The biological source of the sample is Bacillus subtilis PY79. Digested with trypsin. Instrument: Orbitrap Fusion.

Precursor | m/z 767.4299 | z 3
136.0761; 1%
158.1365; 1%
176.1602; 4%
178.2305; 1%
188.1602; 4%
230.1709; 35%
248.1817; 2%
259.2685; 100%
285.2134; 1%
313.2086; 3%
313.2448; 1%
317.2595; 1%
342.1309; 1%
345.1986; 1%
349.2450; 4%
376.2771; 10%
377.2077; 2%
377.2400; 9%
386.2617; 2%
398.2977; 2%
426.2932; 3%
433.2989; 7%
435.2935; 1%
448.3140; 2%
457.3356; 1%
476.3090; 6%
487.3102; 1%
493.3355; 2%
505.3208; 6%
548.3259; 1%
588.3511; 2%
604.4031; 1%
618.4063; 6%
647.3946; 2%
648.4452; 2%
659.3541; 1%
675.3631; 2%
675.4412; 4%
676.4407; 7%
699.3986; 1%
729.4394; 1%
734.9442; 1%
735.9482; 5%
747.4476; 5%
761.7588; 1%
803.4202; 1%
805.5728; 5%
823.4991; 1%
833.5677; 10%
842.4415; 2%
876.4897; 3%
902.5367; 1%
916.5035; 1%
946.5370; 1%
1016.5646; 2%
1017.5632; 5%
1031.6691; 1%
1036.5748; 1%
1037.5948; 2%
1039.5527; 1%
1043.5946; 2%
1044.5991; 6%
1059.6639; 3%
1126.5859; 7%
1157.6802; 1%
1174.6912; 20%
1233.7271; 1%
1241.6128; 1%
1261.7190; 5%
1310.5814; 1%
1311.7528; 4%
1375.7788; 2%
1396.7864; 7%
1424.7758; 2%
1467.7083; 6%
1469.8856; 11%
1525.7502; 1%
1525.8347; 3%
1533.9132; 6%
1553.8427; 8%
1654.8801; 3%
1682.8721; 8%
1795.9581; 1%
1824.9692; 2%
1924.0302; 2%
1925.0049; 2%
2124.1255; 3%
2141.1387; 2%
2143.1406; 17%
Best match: [TMT6plex]-FVK[TMT6plex]PEDSYEELEK[TMT6plex]
Estimated confidence: fairly high
Alternative assignments: none
PTMs: a TMT 6/10/11-plex tag on the N-terminus, a TMT 6/10/11-plex tag on K3 and a TMT 6/10/11-plex tag on K13 | Elemental formula: C97[13C]12H169N18[15N]3O32 | Explained intensity: 44% | Cleavages seen: 11 of 12 | Source protein: Serine--tRNA ligase (serS, P37464) | Taxon: Bacillus subtilis | Order taken from the database: P4-E5
Annotation:
y1	376.2771
y2	505.3208
y3	618.4063
y4	747.4476
y5	876.4897
y6	1039.5527
y7	1126.5859
y8	1241.6128
y10	1467.7083
y11	1824.9692
y12	1924.0302
b1	377.2400
b2	476.3090
b3	833.5677
b5	1059.6639
b6	1174.6912
b7	1261.7190
b8	1424.7758
b9	1553.8427
b10	1682.8721
b11	1795.9581
b12	1925.0049
y2-H2O	487.3102
y4-H2O	729.4394
a1	349.2450
a2	448.3140
a3	805.5728
a5	1031.6691
a7	1233.7271
a8	1396.7864
a9	1525.8347
a10	1654.8801
precursor-NH3+++	761.7588
int PED	342.1309
Imm-Y	136.0761
intact tag	230.1709